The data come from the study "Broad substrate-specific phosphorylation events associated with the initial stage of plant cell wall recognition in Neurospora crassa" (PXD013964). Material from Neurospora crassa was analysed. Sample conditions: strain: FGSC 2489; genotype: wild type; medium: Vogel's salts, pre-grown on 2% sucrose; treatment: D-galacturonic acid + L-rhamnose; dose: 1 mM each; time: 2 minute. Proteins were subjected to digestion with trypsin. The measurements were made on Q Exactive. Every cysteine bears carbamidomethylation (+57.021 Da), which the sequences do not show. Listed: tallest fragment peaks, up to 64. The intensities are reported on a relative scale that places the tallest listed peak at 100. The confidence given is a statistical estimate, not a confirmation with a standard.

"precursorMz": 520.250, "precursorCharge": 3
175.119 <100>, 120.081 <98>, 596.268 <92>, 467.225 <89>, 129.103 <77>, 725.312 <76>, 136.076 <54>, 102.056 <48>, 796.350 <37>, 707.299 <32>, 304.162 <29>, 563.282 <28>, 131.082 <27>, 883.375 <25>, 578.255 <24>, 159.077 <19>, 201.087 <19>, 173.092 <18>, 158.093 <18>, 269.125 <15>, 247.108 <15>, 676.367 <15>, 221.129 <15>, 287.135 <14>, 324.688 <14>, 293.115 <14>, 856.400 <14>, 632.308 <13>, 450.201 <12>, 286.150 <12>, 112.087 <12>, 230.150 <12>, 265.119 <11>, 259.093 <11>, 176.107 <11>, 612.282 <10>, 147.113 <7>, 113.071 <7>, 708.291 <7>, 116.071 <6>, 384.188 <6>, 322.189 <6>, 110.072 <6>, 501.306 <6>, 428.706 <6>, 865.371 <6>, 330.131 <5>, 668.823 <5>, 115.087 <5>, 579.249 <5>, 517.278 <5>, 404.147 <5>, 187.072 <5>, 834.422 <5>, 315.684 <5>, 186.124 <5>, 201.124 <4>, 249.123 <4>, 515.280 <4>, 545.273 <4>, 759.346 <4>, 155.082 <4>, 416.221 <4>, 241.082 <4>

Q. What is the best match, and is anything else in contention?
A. FTKGEISAEEYER
Certainty: 0.99
Close rivals: none found

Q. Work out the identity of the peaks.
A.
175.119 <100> y1+, 120.081 <98> immonium F, 596.268 <92> y4+, 467.225 <89> y3+, 129.103 <77> unassigned, 725.312 <76> y5+, 136.076 <54> immonium Y, 102.056 <48> immonium E, 796.350 <37> y6+, 707.299 <32> y5-H2O+, 304.162 <29> y2+, 563.282 <28> b5+, 131.082 <27> int(SA-CO), 883.375 <25> y7+, 578.255 <24> y4-H2O+, 159.077 <19> int(SA), 201.087 <19> int(AE), 173.092 <18> int(AE-CO), 158.093 <18> y1-NH3+, 269.125 <15> unassigned, 247.108 <15> unassigned, 676.367 <15> b6+, 221.129 <15> a2+, 287.135 <14> y2-NH3+, 324.688 <14> unassigned, 293.115 <14> int(EY), 856.400 <14> unassigned, 632.308 <13> unassigned, 450.201 <12> y3-NH3+, 286.150 <12> y2-H2O+, 112.087 <12> immonium R-NH3, 230.150 <12> int(TK), 265.119 <11> int(EY-CO), 259.093 <11> int(EE), 176.107 <11> unassigned, 612.282 <10> unassigned, 147.113 <7> unassigned, 113.071 <7> unassigned, 708.291 <7> unassigned, 116.071 <6> unassigned, 384.188 <6> unassigned, 322.189 <6> unassigned, 110.072 <6> unassigned, 501.306 <6> unassigned, 428.706 <6> unassigned, 865.371 <6> y7-H2O+, 330.131 <5> int(AEE), 668.823 <5> unassigned, 115.087 <5> unassigned, 579.249 <5> unassigned, 517.278 <5> unassigned, 404.147 <5> unassigned, 187.072 <5> int(GE), 834.422 <5> unassigned, 315.684 <5> unassigned, 186.124 <5> int(KG), 201.124 <4> int(IS), 249.123 <4> b2+, 515.280 <4> unassigned, 545.273 <4> b5-H2O+, 759.346 <4> unassigned, 155.082 <4> unassigned, 416.221 <4> unassigned, 241.082 <4> int(EE-H2O)